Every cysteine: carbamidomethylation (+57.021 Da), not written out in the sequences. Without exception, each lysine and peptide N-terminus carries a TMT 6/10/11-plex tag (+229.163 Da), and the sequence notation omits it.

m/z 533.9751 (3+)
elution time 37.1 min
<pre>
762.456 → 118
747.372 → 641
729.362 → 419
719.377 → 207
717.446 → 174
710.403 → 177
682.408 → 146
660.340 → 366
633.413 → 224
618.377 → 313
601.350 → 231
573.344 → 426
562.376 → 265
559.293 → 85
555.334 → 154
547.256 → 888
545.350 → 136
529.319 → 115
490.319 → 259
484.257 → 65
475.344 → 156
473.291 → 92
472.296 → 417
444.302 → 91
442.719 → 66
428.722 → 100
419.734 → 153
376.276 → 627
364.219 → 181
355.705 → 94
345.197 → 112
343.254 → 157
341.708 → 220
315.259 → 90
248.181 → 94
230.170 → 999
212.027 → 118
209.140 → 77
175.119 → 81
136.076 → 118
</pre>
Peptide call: LETHQEASVK [very high, 99%]
Modified residues: only the fixed ones
Error: +0.1 ppm
Bonds covered: 9 of 9
Precursor neutral mass: 1598.903 Da
Residues the ladder does not order: none
Peak assignments:
- 230.17: cleaved tag
- 315.26: a1
- 343.25: b1
- 355.71: b4²⁺
- 376.28: y1
- 419.73: b5²⁺
- 444.30: a2
- 472.30: b2
- 475.34: y2
- 484.26: b6²⁺
- 545.35: a3
- 555.33: b3-H2O
- 562.38: y3
- 573.34: b3
- 633.41: y4
- 682.41: a4
- 710.40: b4
- 762.46: y5

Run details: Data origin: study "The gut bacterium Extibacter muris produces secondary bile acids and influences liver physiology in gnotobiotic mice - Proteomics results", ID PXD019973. Sample species: Mus musculus. The sample: material: liver. Cleavage enzyme: trypsin. Spectrometer: Q Exactive HF.